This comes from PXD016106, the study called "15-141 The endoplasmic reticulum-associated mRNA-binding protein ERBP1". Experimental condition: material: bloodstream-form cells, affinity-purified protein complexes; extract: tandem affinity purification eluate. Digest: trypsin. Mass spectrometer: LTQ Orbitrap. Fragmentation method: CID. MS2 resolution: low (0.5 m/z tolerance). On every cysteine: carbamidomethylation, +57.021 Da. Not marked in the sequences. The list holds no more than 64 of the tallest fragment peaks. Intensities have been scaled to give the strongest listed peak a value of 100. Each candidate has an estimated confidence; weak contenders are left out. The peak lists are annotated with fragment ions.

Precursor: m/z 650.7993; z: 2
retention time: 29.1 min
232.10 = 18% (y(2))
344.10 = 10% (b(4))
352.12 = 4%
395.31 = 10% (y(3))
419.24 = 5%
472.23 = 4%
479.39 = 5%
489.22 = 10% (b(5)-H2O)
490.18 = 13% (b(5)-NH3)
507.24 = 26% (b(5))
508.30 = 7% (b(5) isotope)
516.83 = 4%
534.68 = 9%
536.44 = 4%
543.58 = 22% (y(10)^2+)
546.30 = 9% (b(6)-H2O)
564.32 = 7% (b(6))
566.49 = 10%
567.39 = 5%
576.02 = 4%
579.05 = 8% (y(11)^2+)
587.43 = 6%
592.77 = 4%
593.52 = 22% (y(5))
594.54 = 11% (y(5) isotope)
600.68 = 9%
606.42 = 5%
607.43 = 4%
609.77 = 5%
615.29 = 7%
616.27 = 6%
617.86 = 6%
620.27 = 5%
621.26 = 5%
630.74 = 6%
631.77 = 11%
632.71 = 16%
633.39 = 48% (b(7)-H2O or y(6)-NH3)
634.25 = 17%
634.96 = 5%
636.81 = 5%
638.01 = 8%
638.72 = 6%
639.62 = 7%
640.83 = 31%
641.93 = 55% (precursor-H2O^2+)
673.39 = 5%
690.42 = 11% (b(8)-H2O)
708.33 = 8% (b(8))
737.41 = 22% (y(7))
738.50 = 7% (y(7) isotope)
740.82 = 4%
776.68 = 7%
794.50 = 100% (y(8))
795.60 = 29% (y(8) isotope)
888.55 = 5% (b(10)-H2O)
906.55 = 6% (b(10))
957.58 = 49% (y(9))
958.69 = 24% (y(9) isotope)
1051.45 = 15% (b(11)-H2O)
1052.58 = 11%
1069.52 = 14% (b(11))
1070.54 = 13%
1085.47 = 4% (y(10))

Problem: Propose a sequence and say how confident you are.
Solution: SGAQYGSGPTYGR [very strong, 99%]

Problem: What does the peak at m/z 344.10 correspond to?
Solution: m/z 344.10 = b(4); the first 4 residues (SGAQ), charge 1+.